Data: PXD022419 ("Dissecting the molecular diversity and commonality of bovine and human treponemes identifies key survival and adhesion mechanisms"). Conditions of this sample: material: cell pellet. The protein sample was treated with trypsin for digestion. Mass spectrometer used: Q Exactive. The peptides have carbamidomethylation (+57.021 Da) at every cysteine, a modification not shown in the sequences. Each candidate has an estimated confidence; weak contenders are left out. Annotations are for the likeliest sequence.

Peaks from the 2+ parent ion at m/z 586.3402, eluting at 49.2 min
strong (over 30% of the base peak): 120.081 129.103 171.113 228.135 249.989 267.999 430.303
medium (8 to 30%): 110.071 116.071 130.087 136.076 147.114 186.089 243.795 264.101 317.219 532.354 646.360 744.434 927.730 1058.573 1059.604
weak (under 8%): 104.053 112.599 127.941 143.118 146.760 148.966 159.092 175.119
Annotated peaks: 147.11: y1 +K | 317.22: y3 +GL | 430.30: y4 +L | 171.11: b2 +IG | 228.14: b3 +G | 129.10: y1-H2O | 130.09: y1-NH3 | 143.12: a2
Assignment: IGGSLNAELGLK
Certainty: very high, 99%
Elemental formula: C51H90N14O17; Monoisotopic mass: 1170.6608 Da; Mass error: +4.3 ppm; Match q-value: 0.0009; Source protein: Uncharacterized protein (HMPREF9195_00692, A0AA87TGZ4); Location: 77-88; Precursor neutral mass: 1170.666 Da; Stretches of unproven order: I1-G2, S4-E8, G10-L11